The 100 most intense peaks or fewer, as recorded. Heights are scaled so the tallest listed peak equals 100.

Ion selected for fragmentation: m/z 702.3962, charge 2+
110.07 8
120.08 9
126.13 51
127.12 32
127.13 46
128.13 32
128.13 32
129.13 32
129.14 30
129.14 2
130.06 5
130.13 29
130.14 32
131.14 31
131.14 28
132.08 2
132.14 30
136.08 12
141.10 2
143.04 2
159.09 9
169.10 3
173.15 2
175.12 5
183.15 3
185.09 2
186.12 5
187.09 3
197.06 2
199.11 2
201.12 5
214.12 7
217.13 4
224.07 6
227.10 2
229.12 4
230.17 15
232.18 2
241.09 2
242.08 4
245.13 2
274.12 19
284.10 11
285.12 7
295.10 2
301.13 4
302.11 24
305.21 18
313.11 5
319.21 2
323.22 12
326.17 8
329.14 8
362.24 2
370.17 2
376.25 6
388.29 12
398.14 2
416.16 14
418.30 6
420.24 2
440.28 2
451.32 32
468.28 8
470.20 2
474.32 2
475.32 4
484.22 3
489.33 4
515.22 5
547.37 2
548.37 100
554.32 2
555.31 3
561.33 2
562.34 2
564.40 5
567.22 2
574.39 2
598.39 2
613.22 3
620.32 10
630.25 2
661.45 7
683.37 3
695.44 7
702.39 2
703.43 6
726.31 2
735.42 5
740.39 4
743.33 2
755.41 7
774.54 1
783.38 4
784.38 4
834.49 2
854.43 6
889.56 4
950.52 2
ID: DWNVDLIPK[TMTpro], very high
Theoretical neutral mass: 1402.7781 Da
Intensity explained: 72%
Bond coverage: 7 of 8
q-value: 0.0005
Assigned peaks: reporter ion = 126.13, reporter ion = 127.12, reporter ion = 127.13, reporter ion = 128.13, reporter ion = 128.13, reporter ion = 129.13, reporter ion = 129.14, reporter ion = 129.14, reporter ion = 130.13, reporter ion = 130.14, reporter ion = 131.14, reporter ion = 131.14, reporter ion = 132.14, immonium W = 159.09, internal-NV-CO = 186.12, internal-DL-CO = 201.12, internal-NV = 214.12, internal-DL = 229.12, a2 = 274.12, b2-H2O = 284.10, internal-WN = 301.13, b2 = 302.11, cleaved tag = 305.21, internal-NVD = 329.14, b3-H2O = 398.14, b3 = 416.16, y1 = 451.32, b4 = 515.22, y2 = 548.37, b5-NH3 = 613.22, b5 = 630.25, y3 = 661.45, prec 2+ = 702.39, b6-NH3 = 726.31, b6 = 743.33, y4 = 774.54, y5 = 889.56

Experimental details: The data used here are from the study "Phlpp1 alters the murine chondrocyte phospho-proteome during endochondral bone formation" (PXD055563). The sample is from Mus musculus. Experimental condition: material: chondrocytes; extract: total protein (unenriched); fraction: 12. Digested with trypsin. Source instrument: Orbitrap Fusion Lumos.